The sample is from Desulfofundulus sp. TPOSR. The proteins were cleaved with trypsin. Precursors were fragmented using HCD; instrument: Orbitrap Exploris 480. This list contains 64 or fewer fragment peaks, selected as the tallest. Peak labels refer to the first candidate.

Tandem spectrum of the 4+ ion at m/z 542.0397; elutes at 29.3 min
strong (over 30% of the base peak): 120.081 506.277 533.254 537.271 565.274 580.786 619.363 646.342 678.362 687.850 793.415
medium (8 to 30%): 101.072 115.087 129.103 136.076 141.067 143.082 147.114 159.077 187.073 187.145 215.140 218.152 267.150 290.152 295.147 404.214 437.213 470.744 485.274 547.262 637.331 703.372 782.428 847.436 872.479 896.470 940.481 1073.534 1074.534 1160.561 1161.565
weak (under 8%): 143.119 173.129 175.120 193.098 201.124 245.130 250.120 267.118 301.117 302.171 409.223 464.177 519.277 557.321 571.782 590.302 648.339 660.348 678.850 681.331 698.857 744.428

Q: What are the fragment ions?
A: 147.11: y1 | 590.30: y5 | 847.44: y7 | 1073.53: y9 | 537.27: y9++ | 1160.56: y10 | 580.79: y10++ | 637.33: y11++ | 687.85: y12++ | 437.21: b4 | 565.27: b5 | 678.36: b6 | 129.10: y1-H2O | 571.78: y10-H2O++ | 678.85: y12-H2O++ | 547.26: b5-H2O | 660.35: b6-H2O | 409.22: a4 | 302.17: internal TLS | 101.07: imm. Q | 1074.53: y9 isotope | 1161.57: y10 isotope

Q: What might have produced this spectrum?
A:
  EHGLQIITLSPEEKAAWDK [0.99]
Another precursor seems to contribute: GENYLSIMR [z=2] - 175.12: y1 | 187.07: b2 | 301.12: b3 | 506.28: y4 | 619.36: y5 | 782.43: y6 | 896.47: y7